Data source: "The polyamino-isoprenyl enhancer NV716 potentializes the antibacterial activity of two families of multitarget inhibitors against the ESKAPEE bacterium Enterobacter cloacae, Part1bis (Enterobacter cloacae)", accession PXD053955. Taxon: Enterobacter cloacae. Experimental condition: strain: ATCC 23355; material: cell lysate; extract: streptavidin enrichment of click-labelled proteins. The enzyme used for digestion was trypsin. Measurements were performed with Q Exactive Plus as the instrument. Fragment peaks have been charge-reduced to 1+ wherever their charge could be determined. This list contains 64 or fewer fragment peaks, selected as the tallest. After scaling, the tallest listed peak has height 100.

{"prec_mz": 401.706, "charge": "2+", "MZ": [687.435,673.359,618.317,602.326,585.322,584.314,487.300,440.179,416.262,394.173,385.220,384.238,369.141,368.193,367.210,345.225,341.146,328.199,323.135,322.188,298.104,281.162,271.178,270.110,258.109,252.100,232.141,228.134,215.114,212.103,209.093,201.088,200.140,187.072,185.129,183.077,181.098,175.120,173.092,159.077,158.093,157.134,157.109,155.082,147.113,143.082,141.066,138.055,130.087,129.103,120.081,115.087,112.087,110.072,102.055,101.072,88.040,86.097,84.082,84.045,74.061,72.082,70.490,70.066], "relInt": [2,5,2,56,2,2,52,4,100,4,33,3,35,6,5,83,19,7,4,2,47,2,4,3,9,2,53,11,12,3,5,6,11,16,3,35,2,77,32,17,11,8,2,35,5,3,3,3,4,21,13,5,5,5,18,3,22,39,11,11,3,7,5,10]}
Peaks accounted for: y1 175.12; y2 232.14; y3 345.23; y4 416.26; y5 487.30; y6 602.33; y7 673.36; b2 201.09; y1-H2O 157.11; y1-NH3 158.09; y2-NH3 215.11; y3-NH3 328.20; y6-H2O 584.31; b2-H2O 183.08; b3-H2O 298.10; b4-H2O 369.14; b5-H2O 440.18; a1 102.06; a2 173.09; int AA-CO 115.09; int AA 143.08; int AL-CO 157.13; int AD-CO 159.08; int AL 185.13; int AD 187.07; int ADA 258.11; E-H2O immonium 84.05; L/I immonium 86.10; D immonium 88.04; R-NH3 immonium 112.09
Sequence: EADAALGR
Probability correct: 0.99
Elemental formula: C32H55N11O13; Explained intensity: 75%; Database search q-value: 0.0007; Measured neutral mass: 801.397 Da